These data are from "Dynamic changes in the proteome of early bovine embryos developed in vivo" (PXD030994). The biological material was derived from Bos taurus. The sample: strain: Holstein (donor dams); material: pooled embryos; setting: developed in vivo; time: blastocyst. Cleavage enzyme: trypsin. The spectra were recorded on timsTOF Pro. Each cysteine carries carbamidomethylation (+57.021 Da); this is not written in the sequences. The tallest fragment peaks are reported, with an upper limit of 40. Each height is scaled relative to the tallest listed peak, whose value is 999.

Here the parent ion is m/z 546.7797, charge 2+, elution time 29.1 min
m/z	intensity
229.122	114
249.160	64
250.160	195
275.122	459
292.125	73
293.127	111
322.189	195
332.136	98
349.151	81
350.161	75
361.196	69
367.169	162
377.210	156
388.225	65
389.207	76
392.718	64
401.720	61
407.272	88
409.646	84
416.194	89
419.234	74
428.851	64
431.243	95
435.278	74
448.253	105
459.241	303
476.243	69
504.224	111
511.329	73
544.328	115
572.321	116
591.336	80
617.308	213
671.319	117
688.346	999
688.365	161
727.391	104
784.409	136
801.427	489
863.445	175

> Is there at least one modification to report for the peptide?
No modifications to list.

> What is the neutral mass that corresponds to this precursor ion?
A neutral mass of 1091.545 Da follows from (m/z − 1.00728) × 2.

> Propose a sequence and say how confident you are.
YQATGLHFR
Reliability: 99%
Other candidates: none close

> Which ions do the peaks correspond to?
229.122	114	?
249.160	64	?
250.160	195	?
275.122	459	?
292.125	73	b2
293.127	111	?
322.189	195	y2
332.136	98	?
349.151	81	?
350.161	75	?
361.196	69	?
367.169	162	?
377.210	156	?
388.225	65	?
389.207	76	?
392.718	64	?
401.720	61	?
407.272	88	?
409.646	84	?
416.194	89	?
419.234	74	?
428.851	64	?
431.243	95	?
435.278	74	?
448.253	105	?
459.241	303	y3
476.243	69	?
504.224	111	?
511.329	73	?
544.328	115	?
572.321	116	y4
591.336	80	?
617.308	213	?
671.319	117	?
688.346	999	?
688.365	161	?
727.391	104	?
784.409	136	y7-NH3
801.427	489	y7
863.445	175	?

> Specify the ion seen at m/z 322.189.
The ion at m/z 322.189 is y2, corresponding to the last 2 residues (FR), charge 1+.

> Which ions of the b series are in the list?
b2.